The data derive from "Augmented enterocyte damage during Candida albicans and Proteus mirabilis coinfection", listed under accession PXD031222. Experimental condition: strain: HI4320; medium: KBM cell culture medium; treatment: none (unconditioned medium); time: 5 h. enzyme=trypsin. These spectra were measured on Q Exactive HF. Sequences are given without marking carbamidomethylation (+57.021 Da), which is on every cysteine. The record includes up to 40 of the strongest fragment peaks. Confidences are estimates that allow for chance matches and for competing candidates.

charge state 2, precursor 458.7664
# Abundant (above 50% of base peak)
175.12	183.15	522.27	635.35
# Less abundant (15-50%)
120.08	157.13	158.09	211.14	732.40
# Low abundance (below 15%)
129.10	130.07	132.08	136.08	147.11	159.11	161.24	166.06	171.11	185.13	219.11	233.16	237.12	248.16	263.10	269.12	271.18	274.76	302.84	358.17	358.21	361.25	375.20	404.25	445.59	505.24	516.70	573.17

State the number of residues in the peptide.
Peptide length = 8 residues.

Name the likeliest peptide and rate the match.
1) LAPLFAER (prob. 0.99)

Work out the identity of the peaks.
* 120.08 = F immonium
* 157.13 = a2
* 158.09 = y1-NH3
* 175.12 = y1
* 183.15 = int(PL-CO)
* 185.13 = b2
* 211.14 = int(PL)
* 219.11 = int(FA)
* 358.17 = y3-NH3
* 358.21 = int(PLF)
* 375.20 = y3
* 505.24 = y4-NH3
* 522.27 = y4
* 635.35 = y5
* 732.40 = y6